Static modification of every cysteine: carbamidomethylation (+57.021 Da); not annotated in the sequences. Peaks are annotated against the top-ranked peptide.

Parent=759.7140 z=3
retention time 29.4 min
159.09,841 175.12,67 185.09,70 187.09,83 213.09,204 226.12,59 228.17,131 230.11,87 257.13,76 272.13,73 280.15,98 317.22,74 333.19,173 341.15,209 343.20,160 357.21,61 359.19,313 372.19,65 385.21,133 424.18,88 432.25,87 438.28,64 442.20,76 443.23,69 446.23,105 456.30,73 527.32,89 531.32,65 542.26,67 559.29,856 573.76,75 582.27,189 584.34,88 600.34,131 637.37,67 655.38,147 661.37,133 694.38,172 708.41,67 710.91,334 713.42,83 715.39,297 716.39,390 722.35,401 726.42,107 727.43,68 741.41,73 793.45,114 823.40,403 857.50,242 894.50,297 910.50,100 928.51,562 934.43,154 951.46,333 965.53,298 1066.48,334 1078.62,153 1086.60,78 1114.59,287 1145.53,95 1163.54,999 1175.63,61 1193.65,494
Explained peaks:
* 175.12 = y1 +R
* 333.19 = y3 +GT
* 559.29 = y5 +PE
* 280.15 = y5(2+)
* 722.35 = y6 +Y
* 823.40 = y7 +T
* 951.46 = y8 +Q
* 1066.48 = y9 +D
* 1163.54 = y10 +P
* 582.27 = y10(2+)
* 600.34 = b5
* 713.42 = b6 +L
* 357.21 = b6(2+)
* 928.51 = b9 +SGA
* 1114.59 = b10 +W
* 542.26 = y5-NH3
* 934.43 = y8-NH3
* 1145.53 = y10-H2O
* 573.76 = y10-NH3(2+)
* 910.50 = b9-H2O
* 1193.65 = b11-H2O
* 1086.60 = a10
* 185.09 = internal PD-CO
* 213.09 = internal PD
* 230.11 = internal QT
* 341.15 = internal PDQ
* 442.20 = internal PDQT
* 159.09 = immonium W
Potential peptides: {"KQTEILSGAWPDQTYPEGTR": "very strong"}
Elemental formula: C100H153N27O34; Error: +5.6 ppm; Matched intensity: 61%; Neutral mass: 2276.120 Da

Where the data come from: Source organism: Ursus arctos arctos. EDTA plasma denatured with deoxycholate, reduced, alkylated, 50K MWCO filtration, permeate trypsin digested, StageTip desalted; nanoLC (C18, 60 min gradient) Q Exactive HF, data-dependent top-20 HCD, positive mode. The sample: material: blood plasma (EDTA); extract: 50K MWCO filter permeate. Digested with trypsin. The instrument was Q Exactive HF, and the fragmentation method was HCD.